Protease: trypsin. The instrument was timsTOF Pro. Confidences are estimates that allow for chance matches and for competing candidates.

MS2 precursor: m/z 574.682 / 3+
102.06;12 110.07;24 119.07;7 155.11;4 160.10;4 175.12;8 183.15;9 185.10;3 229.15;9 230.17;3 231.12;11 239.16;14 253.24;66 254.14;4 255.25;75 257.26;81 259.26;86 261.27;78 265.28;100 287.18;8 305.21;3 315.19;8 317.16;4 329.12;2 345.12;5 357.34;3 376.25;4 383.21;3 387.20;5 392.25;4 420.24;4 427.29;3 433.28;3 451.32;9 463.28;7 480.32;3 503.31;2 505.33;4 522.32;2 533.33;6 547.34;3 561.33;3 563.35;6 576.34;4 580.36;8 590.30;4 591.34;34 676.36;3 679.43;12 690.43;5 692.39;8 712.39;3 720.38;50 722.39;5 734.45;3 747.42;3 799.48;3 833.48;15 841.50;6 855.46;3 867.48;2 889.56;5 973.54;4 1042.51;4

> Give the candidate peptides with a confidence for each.
(tmtpro)-SAQELPLVEK(tmtpro)
Confidence: 99%

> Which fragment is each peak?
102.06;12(unknown) 110.07;24(unknown) 119.07;7(unknown) 155.11;4(unknown) 160.10;4(unknown) 175.12;8(unknown) 183.15;9(unknown) 185.10;3(unknown) 229.15;9(unknown) 230.17;3(unknown) 231.12;11(unknown) 239.16;14(unknown) 253.24;66(unknown) 254.14;4(unknown) 255.25;75(unknown) 257.26;81(unknown) 259.26;86(unknown) 261.27;78(unknown) 265.28;100(unknown) 287.18;8(unknown) 305.21;3(unknown) 315.19;8(unknown) 317.16;4(unknown) 329.12;2(unknown) 345.12;5(unknown) 357.34;3(unknown) 376.25;4(unknown) 383.21;3(unknown) 387.20;5(unknown) 392.25;4(b1) 420.24;4(unknown) 427.29;3(unknown) 433.28;3(unknown) 451.32;9(y1) 463.28;7(b2) 480.32;3(unknown) 503.31;2(unknown) 505.33;4(unknown) 522.32;2(unknown) 533.33;6(unknown) 547.34;3(unknown) 561.33;3(unknown) 563.35;6(a3) 576.34;4(unknown) 580.36;8(y2) 590.30;4(unknown) 591.34;34(b3) 676.36;3(unknown) 679.43;12(y3) 690.43;5(unknown) 692.39;8(a4) 712.39;3(unknown) 720.38;50(b4) 722.39;5(unknown) 734.45;3(unknown) 747.42;3(unknown) 799.48;3(unknown) 833.48;15(b5) 841.50;6(unknown) 855.46;3(unknown) 867.48;2(unknown) 889.56;5(y5) 973.54;4(unknown) 1042.51;4(unknown)

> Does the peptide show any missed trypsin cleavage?
No.

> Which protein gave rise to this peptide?
Nuclear factor of activated T cells, cytoplasmic, calcineurin dependent 1 (Nfatc1, A0A8C2LMK9), residues 591 to 600.

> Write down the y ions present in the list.
y1, y2, y3 and y5.